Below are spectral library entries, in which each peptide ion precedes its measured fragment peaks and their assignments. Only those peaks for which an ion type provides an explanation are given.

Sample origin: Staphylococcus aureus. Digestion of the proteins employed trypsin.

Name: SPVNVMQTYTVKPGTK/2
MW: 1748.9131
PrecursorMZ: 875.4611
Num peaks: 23
129.10 156 y1-H2O
157.10 147 a2
185.09 253 b2
197.13 110 int(PV)
284.16 238 b3
345.16 112 int(NVM)
381.18 133 b4-NH3
382.25 106 int(VKPG)
384.22 112 y4-H2O
398.20 360 b4
402.24 999 y4
469.28 278 a5
480.25 187 b5-NH3
497.27 582 b5
530.33 364 y5
733.89 126 y13^2
866.96 136 precursor-NH3^2
893.51 160 y8
994.56 372 y9
1122.62 287 y10
1253.66 926 y11
1352.72 116 y12
1466.77 341 y13
Match confidence: very high

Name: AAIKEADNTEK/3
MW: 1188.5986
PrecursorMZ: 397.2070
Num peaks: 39
84.05 54 E-H2O immonium
84.08 329 K-NH3 immonium
86.10 267 L/I immonium
87.06 31 N immonium
88.04 56 D immonium
102.06 100 E immonium
115.09 519 a2
129.10 999 y1-H2O
130.09 100 y1-NH3
143.08 219 b2
147.11 186 y1
157.13 157 int(AI-CO)
159.08 160 int(AD-CO)
185.13 27 int(AI)
187.07 61 int(AD)
237.12 80 y4-H2O^2
242.19 85 int(IK)
258.14 65 y2-H2O
276.16 46 y2
377.20 78 y3
442.27 25 int(AIKE)
444.21 36 int(KEAD)
458.72 53 y8-H2O^2
459.22 110 y8-NH3^2
467.73 309 y8^2
491.25 90 y4
513.30 30 b5
515.26 36 y9-H2O^2
515.76 38 y9-NH3^2
524.27 131 y9^2
551.28 41 y10-NH3^2
559.79 98 y10^2
606.27 59 y5
677.31 121 y6
788.34 81 y7-H2O
789.33 79 y7-NH3
806.35 353 y7
917.42 47 y8-NH3
934.45 129 y8
Match confidence: very high